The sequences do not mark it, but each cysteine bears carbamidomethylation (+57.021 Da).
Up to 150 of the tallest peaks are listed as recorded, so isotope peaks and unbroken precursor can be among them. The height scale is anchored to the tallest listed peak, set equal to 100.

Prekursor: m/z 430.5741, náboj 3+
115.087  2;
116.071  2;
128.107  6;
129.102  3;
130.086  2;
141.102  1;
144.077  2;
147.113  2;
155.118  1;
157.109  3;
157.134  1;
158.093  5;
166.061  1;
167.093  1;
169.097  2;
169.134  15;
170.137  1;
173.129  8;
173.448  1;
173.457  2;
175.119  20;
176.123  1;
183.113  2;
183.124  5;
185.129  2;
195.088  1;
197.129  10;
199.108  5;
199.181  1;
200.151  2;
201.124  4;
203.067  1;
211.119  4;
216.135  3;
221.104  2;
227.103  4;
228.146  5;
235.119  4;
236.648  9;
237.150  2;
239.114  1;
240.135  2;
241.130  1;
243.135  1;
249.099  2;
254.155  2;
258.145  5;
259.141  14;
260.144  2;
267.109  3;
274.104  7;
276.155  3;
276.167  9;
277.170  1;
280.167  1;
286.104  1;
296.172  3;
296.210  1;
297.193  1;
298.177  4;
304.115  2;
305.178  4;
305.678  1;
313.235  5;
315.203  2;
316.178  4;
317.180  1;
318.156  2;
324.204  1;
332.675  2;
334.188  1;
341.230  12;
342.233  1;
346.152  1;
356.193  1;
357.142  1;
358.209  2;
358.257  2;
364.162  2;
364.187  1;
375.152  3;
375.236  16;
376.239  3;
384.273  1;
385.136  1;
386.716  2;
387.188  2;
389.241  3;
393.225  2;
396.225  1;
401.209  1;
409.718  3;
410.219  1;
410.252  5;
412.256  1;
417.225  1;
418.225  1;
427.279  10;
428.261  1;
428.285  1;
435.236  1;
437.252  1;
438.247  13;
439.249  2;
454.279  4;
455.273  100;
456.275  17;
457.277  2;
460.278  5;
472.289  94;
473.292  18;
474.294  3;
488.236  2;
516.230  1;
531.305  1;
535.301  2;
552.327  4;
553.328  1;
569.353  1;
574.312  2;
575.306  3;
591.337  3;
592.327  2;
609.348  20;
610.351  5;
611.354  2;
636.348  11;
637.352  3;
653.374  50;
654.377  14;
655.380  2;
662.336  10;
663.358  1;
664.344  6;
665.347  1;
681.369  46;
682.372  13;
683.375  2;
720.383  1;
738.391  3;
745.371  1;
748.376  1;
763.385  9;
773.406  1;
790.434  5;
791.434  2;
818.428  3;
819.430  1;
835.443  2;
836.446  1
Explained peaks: y1-H2O = 157.109, internal AL-CO = 157.134, y1-NH3 = 158.093, internal PV-CO = 169.134, internal PV-CO iso1 = 170.137, internal VT-CO = 173.129, y1 = 175.119, y1 iso1 = 176.123, internal VT-H2O = 183.113, internal AL = 185.129, internal PV = 197.129, internal PE-CO = 199.108, a2 = 200.151, internal VT = 201.124, b2-NH3 = 211.119, internal PE = 227.103, b2 = 228.146, internal HP = 235.119, y4++ = 236.648, y4++ iso1 = 237.150, internal EH-CO = 239.114, internal EH-H2O = 249.099, y2-NH3 = 259.141, y2-NH3 iso1 = 260.144, internal EH = 267.109, y2 = 276.167, y2 iso1 = 277.170, internal PVT-H2O = 280.167, y5-H2O++ = 296.172, internal PVT = 298.177, y5++ = 305.178, y5++ iso1 = 305.678, a3 = 313.235, b3-NH3 = 324.204, b6-NH3++ = 332.675, internal HPV = 334.188, b3 = 341.230, b3 iso1 = 342.233, internal PEH-H2O = 346.152, y3-NH3 = 358.209, internal PEH = 364.162, y3 = 375.236, y3 iso1 = 376.239, internal ALNP = 396.225, b7-NH3++ = 401.209, b7++ = 409.718, b7++ iso1 = 410.219, y7++ = 418.225, a4 = 427.279, a4 iso1 = 428.285, internal HPVT = 435.236, b4-NH3 = 438.247, b4-NH3 iso1 = 439.249, y4-H2O = 454.279, b4 = 455.273, b4 iso1 = 456.275, b4 iso2 = 457.277, y4 = 472.289, y4 iso1 = 473.292, y4 iso2 = 474.294, b5-NH3 = 535.301, b5 = 552.327, b5 iso1 = 553.328, y5-H2O = 591.337, y5-NH3 = 592.327, y5 = 609.348, y5 iso1 = 610.351, y5 iso2 = 611.354, a6 = 653.374, a6 iso1 = 654.377, a6 iso2 = 655.380, b6-H2O = 663.358, b6-NH3 = 664.344, b6-NH3 iso1 = 665.347, b6 = 681.369, b6 iso1 = 682.372, b6 iso2 = 683.375, y6-H2O = 720.383, y6 = 738.391, a7 = 790.434, a7 iso1 = 791.434, b7 = 818.428, b7 iso1 = 819.430, y7 = 835.443, y7 iso1 = 836.446
Top candidate: RALNPEHPVTR - 99%
PTMs: none; Elemental formula: C55H92N20O16; Monoisotopic mass: 1288.7000 Da; Mass error: +0.4 ppm; Share of listed intensity explained: 81%; Backbone bonds with an ion: 9 of 10; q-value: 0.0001; Source protein: Pyruvate synthase (nifJ, D5RDA3); Protein positions: 208-218; Species: Fusobacterium nucleatum; Observed mass: 1288.700 Da; Residues the ladder does not order: R1-A2

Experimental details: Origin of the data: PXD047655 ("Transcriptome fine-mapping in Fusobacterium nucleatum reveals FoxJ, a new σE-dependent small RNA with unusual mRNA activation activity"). The sample derives from Fusobacterium nucleatum subsp. nucleatum ATCC 23726. The sample: strain: ATCC 23726; material: cells; genome: NZ_CP028109.1. The digesting enzyme was trypsin. The fragmentation method was HCD, and the measurements were made on Orbitrap Fusion.